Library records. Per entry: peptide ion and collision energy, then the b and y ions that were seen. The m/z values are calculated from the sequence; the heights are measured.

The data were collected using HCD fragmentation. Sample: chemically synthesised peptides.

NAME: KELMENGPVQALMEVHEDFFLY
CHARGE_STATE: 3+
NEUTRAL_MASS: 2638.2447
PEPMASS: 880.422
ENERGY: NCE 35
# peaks
- <182.081, 100> "y_1"
- <1025.982, 57> "b_18^2+"
- <295.165, 44> "y_2"
- <1099.516, 37> "b_19^2+"
- <1173.051, 14> "b_20^2+"
- <968.469, 11> "b_17^2+"
- <599.300, 11> "b_11^2+"
- <631.312, 9> "b_5"
- <802.376, 9> "b_7"
- <998.498, 8> "b_9"
- <371.229, 7> "b_3"
- <258.145, 6> "b_2"
- <785.884, 6> "b_14^2+"
- <903.948, 6> "b_16^2+"
- <563.782, 6> "b_10^2+"
- <1197.593, 5> "b_11"
- <502.269, 4> "b_4"

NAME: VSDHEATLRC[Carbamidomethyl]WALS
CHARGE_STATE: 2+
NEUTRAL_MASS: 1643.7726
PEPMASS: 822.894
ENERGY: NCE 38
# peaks
- <110.071, 100> "immonium H"
- <1077.551, 63> "y_9"
- <1206.594, 53> "y_10"
- <439.194, 32> "b_4"
- <1006.514, 26> "y_8"
- <568.236, 23> "b_5"
- <792.382, 18> "y_6"
- <585.272, 18> "b_10^2+"
- <905.466, 14> "y_7"
- <713.830, 10> "b_12^2+"
- <505.257, 10> "b_9^2+"
- <187.108, 9> "b_2"
- <639.273, 8> "b_6"
- <219.134, 7> "y_2"
- <678.312, 6> "b_11^2+"
- <1343.652, 6> "y_11"
- <1009.506, 5> "b_9"
- <302.135, 5> "b_3"
- <740.321, 4> "b_7"
- <106.050, 4> "y_1"

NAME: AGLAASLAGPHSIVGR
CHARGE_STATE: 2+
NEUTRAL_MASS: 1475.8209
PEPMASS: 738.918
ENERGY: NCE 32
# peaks
- <822.458, 100> "y_8"
- <893.495, 95> "y_9"
- <1093.611, 56> "y_11"
- <242.150, 46> "b_3"
- <765.437, 40> "y_7"
- <313.187, 35> "b_4"
- <1164.648, 33> "y_12"
- <1006.579, 32> "y_10"
- <582.828, 19> "y_12^2+"
- <232.140, 19> "y_2"
- <618.346, 18> "y_13^2+"
- <547.309, 16> "y_11^2+"
- <531.325, 15> "y_5"
- <331.209, 13> "y_3"
- <384.224, 12> "b_5"
- <471.256, 12> "b_6"
- <1235.686, 12> "y_13"
- <503.793, 8> "y_10^2+"
- <447.251, 8> "y_9^2+"
- <444.293, 7> "y_4"
- <175.119, 7> "y_1"
- <584.340, 7> "b_7"
- <411.733, 6> "y_8^2+"
- <674.888, 5> "y_14^2+"
- <1146.627, 5> "b_13"
- <668.384, 5> "y_6"
- <655.377, 4> "b_8"
- <946.510, 4> "b_11"
- <703.399, 4> "y_15^2+"
- <1245.695, 4> "b_14"
- <1033.542, 3> "b_12"
- <573.817, 2> "b_13^2+"
- <712.399, 2> "b_9"
- <623.351, 2> "b_14^2+"
- <129.066, 1> "b_2"